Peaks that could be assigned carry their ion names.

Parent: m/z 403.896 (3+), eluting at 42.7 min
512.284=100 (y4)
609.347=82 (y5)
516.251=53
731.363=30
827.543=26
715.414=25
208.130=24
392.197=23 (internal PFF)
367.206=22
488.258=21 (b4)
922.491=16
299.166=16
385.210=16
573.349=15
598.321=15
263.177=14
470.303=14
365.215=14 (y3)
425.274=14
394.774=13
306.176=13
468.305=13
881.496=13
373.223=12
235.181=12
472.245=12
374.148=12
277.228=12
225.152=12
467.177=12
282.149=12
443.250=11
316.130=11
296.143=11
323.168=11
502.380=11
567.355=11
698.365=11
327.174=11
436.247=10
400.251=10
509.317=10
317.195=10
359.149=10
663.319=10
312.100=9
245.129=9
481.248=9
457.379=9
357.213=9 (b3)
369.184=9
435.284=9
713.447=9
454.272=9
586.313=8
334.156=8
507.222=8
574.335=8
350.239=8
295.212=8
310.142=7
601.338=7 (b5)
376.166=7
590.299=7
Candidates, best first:
1) LKDMLPFFAK | 99%
Elemental formula: C59H92N12O13S
Monoisotopic mass: 1208.6628 Da
Intensity explained: 26%
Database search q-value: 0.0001
Protein: beta-N-acetylhexosaminidase (SAMN05444388_102381, A0A1M5J4G6)
Position in protein: 674-683
Organism: Flavobacterium johnsoniae
Neutral mass: 1208.666 Da

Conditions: Source organism: Flavobacterium johnsoniae. Proteolysis was carried out with trypsin. The mass spectrometer used for acquisition was timsTOF Pro.